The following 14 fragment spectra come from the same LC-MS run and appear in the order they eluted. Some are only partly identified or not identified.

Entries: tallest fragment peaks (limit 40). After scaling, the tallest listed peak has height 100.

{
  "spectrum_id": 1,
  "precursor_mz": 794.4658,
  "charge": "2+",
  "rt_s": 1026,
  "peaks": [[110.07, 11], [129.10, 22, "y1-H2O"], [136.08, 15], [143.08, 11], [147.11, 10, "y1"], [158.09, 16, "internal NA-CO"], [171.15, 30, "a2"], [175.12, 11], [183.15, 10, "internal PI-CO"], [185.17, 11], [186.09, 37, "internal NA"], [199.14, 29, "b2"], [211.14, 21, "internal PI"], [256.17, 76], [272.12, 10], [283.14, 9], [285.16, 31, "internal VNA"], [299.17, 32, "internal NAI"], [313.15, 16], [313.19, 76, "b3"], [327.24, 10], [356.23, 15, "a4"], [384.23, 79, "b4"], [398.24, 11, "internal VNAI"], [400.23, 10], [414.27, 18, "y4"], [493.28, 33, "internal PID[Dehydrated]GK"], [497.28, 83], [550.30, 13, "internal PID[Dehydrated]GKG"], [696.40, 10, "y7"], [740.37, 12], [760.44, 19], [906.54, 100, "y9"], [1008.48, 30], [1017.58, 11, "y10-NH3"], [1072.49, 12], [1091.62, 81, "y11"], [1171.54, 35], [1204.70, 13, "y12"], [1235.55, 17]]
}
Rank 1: VVNAIGQPID[Dehydrated]GKGPIK - 0.75

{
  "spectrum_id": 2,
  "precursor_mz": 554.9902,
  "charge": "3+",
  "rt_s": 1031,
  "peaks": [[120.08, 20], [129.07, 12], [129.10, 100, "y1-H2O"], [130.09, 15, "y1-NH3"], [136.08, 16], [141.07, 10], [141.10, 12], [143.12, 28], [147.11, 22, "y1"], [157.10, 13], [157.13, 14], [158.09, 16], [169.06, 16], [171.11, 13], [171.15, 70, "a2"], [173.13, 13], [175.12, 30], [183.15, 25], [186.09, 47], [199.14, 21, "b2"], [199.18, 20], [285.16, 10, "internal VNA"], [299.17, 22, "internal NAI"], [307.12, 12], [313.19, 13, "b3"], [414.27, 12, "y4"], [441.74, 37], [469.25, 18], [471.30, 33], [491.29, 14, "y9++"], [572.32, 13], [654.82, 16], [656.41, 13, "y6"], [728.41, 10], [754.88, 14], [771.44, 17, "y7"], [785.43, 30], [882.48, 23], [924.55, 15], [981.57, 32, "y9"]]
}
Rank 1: VVNAIGQPIDGK[Carbamidomethyl]GPIK - 0.35

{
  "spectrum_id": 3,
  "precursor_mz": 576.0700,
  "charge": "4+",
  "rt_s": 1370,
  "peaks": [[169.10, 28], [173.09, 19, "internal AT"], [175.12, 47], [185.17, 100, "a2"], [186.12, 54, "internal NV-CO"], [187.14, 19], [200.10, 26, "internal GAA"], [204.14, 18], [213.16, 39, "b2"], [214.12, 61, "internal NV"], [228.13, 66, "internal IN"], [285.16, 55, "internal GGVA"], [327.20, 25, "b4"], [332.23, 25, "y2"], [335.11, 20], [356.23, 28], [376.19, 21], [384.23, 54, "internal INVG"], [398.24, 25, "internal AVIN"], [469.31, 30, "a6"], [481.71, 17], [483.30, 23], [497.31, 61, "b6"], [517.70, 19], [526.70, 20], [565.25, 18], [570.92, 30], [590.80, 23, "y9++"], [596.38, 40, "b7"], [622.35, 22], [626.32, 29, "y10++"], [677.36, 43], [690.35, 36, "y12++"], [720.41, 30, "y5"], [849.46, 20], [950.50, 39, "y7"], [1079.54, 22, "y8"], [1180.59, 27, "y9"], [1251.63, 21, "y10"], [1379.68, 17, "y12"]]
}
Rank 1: IVGGVAVINVGAATETEMKEK[Carbamidomethyl]K - 0.35 / IVGGVAVINVGAATETEMKEKK[Carbamidomethyl] - 0.30 / IVGGVAVINVGAATETEMK[Carbamidomethyl]EKK - 0.05
Localization is not certain.

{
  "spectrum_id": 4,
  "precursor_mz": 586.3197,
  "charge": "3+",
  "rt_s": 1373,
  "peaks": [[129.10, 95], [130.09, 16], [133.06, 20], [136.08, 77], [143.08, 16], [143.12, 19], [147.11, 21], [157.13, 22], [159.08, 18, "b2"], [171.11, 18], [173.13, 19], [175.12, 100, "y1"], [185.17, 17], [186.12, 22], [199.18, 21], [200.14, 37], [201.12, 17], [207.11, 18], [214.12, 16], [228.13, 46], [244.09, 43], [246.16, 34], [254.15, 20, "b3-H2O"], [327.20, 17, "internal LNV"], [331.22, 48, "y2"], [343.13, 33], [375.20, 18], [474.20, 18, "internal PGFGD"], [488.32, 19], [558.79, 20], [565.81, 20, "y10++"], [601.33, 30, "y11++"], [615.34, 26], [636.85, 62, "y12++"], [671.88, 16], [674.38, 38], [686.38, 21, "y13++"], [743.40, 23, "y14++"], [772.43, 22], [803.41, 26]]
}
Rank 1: GTLNVAAVK[Formyl]APGFGDRR - 0.70

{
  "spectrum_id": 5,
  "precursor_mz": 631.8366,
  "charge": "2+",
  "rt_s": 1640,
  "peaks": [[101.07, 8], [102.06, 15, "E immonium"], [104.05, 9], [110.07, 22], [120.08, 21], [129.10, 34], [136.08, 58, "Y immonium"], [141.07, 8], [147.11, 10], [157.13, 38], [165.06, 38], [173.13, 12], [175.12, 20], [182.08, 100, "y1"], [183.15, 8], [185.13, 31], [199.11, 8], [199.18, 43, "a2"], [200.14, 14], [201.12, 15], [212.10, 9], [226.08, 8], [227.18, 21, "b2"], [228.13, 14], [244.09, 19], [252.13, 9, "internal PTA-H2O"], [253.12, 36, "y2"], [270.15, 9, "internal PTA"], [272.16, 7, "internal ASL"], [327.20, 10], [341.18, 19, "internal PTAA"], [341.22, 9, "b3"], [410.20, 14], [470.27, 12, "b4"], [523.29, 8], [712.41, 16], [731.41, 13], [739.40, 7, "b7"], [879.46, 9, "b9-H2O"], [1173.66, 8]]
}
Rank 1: IINEPTAASLAY - 0.99

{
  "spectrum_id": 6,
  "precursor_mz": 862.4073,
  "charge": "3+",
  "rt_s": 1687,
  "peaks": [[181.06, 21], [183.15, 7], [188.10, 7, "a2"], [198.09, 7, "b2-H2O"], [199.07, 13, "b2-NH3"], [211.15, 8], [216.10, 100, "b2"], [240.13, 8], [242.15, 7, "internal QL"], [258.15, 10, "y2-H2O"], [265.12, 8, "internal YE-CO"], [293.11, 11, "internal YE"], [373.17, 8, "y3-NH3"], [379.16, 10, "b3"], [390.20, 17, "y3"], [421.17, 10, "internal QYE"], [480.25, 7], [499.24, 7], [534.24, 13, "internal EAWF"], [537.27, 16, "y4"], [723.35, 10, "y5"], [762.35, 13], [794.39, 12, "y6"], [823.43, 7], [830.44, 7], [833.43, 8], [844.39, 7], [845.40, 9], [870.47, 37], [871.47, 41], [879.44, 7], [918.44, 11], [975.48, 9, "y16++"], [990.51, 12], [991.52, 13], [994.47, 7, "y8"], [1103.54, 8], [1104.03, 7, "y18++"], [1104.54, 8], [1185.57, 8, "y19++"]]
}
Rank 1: SQYEQLAEQN[Deamidated]RKDAEAWFNEK - 0.45 / SQYEQ[Deamidated]LAEQNRKDAEAWFNEK - 0.15 / SQYEQLAEQNRKDAEAWFNEK isolated at M+1 - 0.10 / SQYEQLAEQ[Deamidated]NRKDAEAWFNEK - 0.05

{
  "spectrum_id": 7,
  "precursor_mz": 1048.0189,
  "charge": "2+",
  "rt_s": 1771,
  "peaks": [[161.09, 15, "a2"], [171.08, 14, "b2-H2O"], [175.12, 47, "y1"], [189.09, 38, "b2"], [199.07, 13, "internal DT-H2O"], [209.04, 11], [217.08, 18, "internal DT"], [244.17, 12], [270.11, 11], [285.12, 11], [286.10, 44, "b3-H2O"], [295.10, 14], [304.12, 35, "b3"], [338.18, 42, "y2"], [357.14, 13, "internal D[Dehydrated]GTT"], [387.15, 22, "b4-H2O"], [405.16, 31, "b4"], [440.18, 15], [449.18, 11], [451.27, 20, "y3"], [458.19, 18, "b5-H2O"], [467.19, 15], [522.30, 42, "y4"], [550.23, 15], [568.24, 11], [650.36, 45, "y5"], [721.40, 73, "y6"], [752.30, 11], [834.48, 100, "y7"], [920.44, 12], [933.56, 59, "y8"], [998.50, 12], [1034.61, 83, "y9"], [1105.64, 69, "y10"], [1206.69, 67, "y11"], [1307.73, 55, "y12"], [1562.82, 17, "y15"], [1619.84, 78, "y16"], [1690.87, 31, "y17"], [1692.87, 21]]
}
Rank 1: TSDTAGD[Dehydrated]GTTTATVLAQAIYR - 0.60 / TSDTAGDGT[Dehydrated]TTATVLAQAIYR - 0.25
Localization is not certain.

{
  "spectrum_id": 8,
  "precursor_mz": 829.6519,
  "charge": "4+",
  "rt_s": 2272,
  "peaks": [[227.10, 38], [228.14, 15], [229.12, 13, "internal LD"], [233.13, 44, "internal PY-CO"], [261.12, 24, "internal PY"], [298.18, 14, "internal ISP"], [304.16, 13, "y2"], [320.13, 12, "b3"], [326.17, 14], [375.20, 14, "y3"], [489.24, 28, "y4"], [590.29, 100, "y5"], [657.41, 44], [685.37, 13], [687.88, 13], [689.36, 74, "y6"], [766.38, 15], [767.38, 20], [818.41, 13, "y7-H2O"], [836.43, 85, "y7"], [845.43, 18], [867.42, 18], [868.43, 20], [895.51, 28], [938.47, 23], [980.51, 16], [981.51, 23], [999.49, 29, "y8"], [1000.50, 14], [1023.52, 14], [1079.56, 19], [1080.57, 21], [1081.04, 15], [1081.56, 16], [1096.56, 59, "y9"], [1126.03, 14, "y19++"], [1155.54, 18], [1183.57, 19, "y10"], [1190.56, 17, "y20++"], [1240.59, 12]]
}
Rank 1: SMTTSLDVVEGMQFDRGYISPYFVTNAER isolated at M+2 - 0.90

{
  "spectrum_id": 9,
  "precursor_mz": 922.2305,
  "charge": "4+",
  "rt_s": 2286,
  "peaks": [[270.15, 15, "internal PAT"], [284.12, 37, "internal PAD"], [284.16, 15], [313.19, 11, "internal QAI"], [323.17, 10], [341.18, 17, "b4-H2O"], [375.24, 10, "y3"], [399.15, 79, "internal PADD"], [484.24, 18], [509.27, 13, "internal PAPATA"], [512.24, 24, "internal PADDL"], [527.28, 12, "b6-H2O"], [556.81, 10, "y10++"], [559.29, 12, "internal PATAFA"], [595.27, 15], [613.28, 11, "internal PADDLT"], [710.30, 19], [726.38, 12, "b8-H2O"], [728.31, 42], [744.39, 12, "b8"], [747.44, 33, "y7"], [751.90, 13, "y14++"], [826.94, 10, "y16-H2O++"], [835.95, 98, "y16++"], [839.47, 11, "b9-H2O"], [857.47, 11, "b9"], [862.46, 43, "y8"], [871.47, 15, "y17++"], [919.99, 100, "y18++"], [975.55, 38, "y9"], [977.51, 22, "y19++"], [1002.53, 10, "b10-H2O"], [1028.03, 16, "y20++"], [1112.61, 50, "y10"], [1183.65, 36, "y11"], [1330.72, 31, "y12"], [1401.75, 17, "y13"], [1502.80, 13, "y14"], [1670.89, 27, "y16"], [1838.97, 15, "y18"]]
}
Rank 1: GSITSVQAIYVPADDLTDPAPATAFAHLDATTVLSR isolated at M+1 - 0.90

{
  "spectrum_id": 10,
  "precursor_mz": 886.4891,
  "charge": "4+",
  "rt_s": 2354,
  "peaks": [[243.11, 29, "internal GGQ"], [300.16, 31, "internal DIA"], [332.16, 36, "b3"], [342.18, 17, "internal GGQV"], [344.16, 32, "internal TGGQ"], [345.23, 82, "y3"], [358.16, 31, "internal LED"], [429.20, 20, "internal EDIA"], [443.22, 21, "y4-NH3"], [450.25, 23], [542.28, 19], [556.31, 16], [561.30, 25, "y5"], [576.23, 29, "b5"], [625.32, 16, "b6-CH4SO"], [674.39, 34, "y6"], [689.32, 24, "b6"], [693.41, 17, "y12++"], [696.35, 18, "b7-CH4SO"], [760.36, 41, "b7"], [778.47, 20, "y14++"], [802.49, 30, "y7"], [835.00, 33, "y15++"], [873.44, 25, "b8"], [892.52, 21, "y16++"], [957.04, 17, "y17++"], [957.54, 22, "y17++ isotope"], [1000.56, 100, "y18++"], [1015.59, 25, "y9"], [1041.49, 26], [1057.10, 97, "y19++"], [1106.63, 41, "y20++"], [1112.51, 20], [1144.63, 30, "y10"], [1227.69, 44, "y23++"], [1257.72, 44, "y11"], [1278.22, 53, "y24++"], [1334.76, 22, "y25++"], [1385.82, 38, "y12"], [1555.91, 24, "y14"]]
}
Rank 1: AM[Oxidation]LEDIAILTGGQVISEDLGIKLENVKLTDLGR isolated at M+2 - 0.99

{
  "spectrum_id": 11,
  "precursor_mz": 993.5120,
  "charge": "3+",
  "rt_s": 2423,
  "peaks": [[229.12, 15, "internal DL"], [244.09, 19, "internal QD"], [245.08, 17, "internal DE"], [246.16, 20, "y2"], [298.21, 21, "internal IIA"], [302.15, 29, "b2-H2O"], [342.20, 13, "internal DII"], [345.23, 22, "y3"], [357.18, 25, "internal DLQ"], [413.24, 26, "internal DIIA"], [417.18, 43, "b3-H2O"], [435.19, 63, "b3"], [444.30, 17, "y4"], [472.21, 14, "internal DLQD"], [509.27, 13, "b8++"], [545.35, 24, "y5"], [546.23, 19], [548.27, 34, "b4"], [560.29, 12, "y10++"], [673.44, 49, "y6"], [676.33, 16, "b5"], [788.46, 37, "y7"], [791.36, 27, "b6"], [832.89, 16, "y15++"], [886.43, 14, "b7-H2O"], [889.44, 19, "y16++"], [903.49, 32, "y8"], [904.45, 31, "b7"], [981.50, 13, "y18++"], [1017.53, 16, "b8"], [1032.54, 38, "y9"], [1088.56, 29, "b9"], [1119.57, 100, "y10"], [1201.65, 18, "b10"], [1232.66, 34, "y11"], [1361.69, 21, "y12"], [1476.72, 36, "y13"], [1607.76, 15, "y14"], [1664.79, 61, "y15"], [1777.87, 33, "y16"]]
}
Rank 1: [Formyl]-YKDLQDIIAILGMDELSEDDKTVVAR - 0.90

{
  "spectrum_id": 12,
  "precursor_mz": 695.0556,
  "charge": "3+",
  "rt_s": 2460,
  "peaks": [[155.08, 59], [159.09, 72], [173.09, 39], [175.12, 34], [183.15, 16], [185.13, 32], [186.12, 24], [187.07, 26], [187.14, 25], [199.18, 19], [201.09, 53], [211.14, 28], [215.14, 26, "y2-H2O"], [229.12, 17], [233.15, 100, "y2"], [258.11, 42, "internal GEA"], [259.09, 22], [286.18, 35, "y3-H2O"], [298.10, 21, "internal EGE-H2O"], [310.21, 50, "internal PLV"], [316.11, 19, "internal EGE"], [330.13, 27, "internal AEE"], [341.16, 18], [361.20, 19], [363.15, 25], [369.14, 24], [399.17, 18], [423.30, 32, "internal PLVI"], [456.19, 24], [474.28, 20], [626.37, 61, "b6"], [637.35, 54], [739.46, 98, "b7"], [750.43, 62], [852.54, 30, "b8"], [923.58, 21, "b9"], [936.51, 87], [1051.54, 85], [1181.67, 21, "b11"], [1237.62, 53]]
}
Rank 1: MGKPLVIIAEEVEGEALATL - 0.90

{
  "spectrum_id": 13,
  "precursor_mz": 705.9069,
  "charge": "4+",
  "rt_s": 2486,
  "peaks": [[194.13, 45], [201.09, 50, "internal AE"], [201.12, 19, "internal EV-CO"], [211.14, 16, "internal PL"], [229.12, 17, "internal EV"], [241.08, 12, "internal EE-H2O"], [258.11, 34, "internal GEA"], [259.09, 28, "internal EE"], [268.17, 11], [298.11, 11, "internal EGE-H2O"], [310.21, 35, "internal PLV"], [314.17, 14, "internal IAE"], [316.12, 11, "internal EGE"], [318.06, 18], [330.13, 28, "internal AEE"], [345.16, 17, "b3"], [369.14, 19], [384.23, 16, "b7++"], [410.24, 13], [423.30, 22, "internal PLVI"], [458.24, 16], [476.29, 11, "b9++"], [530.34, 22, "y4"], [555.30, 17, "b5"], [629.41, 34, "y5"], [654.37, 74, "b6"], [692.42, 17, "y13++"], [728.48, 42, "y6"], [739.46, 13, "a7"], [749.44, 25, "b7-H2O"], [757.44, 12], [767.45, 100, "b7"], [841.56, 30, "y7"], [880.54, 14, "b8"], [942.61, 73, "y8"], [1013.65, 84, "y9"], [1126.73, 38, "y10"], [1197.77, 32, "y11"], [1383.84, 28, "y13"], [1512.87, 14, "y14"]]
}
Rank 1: [Formyl]-MGKPLVIIAEEVEGEALATLVVNKLR - 0.85

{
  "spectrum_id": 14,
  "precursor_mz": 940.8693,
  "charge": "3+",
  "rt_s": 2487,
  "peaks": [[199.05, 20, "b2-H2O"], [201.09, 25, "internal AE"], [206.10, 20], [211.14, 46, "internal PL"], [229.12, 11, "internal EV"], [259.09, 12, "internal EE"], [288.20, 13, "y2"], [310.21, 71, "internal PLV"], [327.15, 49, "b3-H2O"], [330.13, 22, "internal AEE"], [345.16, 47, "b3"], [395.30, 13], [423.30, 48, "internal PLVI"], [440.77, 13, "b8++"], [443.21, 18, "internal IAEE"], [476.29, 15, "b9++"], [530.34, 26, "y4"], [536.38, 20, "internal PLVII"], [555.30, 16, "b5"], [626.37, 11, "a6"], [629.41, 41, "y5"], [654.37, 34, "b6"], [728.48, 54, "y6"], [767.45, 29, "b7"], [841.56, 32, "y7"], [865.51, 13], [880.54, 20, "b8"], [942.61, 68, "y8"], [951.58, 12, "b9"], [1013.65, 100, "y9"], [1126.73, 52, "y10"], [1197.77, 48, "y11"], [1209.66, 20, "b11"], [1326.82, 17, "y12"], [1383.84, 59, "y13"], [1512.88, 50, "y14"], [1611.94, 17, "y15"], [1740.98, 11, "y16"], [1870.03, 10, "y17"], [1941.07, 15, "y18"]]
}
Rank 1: [Formyl]-MGKPLVIIAEEVEGEALATLVVNKLR - 0.90

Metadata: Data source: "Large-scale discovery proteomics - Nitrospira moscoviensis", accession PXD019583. Source organism: Nitrospira moscoviensis. Conditions of this sample: strain: M-1; genome: NZ_CP011801.1; material: cells; medium: NOB mineral salts medium with nitrite; setting: membrane bioreactor, steady state; extract: membrane protein fraction (DDM solubilised). The digestion used trypsin. Instrument: Q Exactive.